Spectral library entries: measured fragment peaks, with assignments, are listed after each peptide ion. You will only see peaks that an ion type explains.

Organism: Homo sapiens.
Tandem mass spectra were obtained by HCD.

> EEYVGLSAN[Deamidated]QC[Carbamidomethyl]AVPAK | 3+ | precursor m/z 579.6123
129.1026	65	y1-H2O
130.0868	47	y1-NH3
131.0820	45	int SA-CO
133.0439	40	imm(C(cam))
136.0760	321	imm(Y)
141.1026	32	int PA-CO
143.1182	68	int GL-CO
147.1131	164	y1
159.0768	44	int SA
169.0977	55	int PA
171.1134	48	int GL
201.1239	25	y2-NH3
216.0987	40	int N[Deamidated]Q-CO
218.1505	88	y2
231.0981	56	a2
232.0758	41	int C[Carbamidomethyl]A
235.1446	83	int YV-CO
240.1347	57	int GLS-H2O
241.0822	63	b2-H2O
244.0935	119	int N[Deamidated]Q
258.1449	41	int GLS
259.0930	131	b2
263.1404	31	int YV
297.1924	35	y3-H2O
315.1297	31	int AN[Deamidated]Q
315.2034	999	y3
320.1607	33	int YVG
323.1738	39	y6 2+
331.1442	55	int C[Carbamidomethyl]AV
402.1621	35	int SAN[Deamidated]Q
404.1470	142	b3-H2O
414.2726	103	y4
422.1560	86	b3
444.7168	32	y8 2+
475.1602	31	int AN[Deamidated]QC[Carbamidomethyl]
485.3091	76	y5
503.2144	80	b4-H2O
560.2360	81	b5-H2O
645.3424	280	y6
663.3374	25	a6
691.3303	51	b6
756.3749	43	y7-NH3
760.3557	30	b7-H2O
773.3978	33	y7
888.4269	157	y8
959.4581	33	y9
1046.4993	33	y10
Match confidence: 95%

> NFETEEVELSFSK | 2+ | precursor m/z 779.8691
120.0807	465	imm(F)
129.1022	159	y1-H2O
130.0863	75	y1-NH3
147.1128	143	y1
201.1232	73	int LS
213.0869	115	int ET-H2O
216.1344	56	y2-H2O
217.0972	154	int SF-H2O
229.1180	84	int EV
231.0975	95	int ET
234.1236	999	a2
234.1449	194	y2
235.1080	72	int SF
245.0919	183	b2-NH3
259.0924	65	int EE
262.1187	409	b2
277.1175	79	int FE
340.1503	56	int EEV-H2O
342.1292	68	int ETE-H2O
342.2032	44	int VEL
358.1603	91	int EEV
360.1393	108	int ETE
373.1508	50	b3-H2O
374.1343	72	b3-NH3
381.2133	206	y3
391.1611	276	b3
459.2070	72	int TEEV
468.2453	362	y4
475.1822	50	b4-NH3
489.1794	60	int ETEE
581.3293	250	y5
692.3574	55	y6-H2O
710.3717	223	y6
809.4391	179	y7
938.4838	168	y8
1067.5222	137	y9
1168.5717	324	y10
1279.6039	101	y11-H2O
1297.6171	214	y11
Match confidence: 99%